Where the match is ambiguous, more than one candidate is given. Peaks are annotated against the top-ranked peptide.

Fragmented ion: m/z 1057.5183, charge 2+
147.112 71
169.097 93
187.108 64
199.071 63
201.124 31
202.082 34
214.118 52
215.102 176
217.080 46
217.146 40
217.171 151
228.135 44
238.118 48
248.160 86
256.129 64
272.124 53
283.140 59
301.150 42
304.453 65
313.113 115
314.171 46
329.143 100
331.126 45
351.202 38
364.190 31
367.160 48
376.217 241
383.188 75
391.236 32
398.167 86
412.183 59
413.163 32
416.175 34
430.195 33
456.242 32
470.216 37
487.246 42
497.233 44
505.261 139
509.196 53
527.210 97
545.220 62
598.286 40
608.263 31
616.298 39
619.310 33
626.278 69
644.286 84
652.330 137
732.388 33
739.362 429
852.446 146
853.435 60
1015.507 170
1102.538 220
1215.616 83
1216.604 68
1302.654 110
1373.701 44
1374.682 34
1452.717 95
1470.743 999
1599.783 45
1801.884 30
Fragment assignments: 147.112 y1, 169.097 internal PA, 187.108 a2, 199.071 internal SE-H2O, 201.124 internal SL, 202.082 internal GGS, 214.118 internal VGG, 215.102 b2, 217.080 internal SE, 238.118 internal PAS-H2O, 248.160 y2, 256.129 internal PAS, 272.124 internal DVG, 301.150 internal VGGS, 314.171 b3, 329.143 internal DVGG, 331.126 internal GGSE, 376.217 y4, 456.242 internal PASLS, 487.246 y5-H2O, 497.233 b6-H2O, 505.261 y5, 619.310 internal PASLSY, 626.278 b7-H2O, 644.286 b7, 652.330 y6, 739.362 y7, 852.446 y8, 1015.507 y9, 1102.538 y10, 1215.616 y11, 1302.654 y12, 1373.701 y13, 1470.743 y14, 1599.783 y15
Candidate peptides:
#1 VDVGGSEPASLSYLSFEGATK - high
Formula: C93H144N22O34; Error: +0.2 ppm; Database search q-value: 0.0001; Precursor neutral mass: 2113.022 Da; Residues whose order the peaks leave open: V1-D2, G4-S6, G18-A19

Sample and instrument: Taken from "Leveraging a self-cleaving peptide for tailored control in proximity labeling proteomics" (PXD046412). Species sampled: Homo sapiens. Experimental condition: material: cells; extract: streptavidin pull-down of biotinylated proteins. The digest was prepared with trypsin. Analysis was carried out on Q Exactive HF. The software merged each recognised isotope cluster into one peak at charge 1.